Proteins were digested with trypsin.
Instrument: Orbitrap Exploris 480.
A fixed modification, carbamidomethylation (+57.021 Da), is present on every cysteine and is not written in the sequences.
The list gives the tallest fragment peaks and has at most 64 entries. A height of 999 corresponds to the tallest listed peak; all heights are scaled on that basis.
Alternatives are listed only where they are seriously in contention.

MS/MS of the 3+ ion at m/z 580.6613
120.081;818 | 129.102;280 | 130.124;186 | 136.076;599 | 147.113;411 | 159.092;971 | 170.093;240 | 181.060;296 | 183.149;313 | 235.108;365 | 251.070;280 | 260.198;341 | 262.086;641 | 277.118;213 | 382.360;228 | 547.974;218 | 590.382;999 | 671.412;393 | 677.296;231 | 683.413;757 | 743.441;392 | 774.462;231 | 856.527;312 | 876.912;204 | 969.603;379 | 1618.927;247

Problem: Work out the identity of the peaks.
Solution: 129.102 = y1-18; 147.113 = y1; 260.198 = y2; 262.086 = b2; 590.382 = y10^2; 683.413 = y12^2; 743.441 = y6; 856.527 = y7; 969.603 = y8

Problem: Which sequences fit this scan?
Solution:
1) NM(+15.99)IGEPLLITRPEIK	99%

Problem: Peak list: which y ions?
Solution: y1, y2, y6, y7, y8, y10 and y12.

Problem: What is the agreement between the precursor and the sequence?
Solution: The deviation from the calculated m/z of 580.6623 is -1.8 ppm.

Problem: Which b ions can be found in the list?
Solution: b2.

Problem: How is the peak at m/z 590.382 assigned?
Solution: The peak at m/z 590.382 belongs to y10^2, i.e. the last 10 residues (PLLITRPEIK), charge 2+.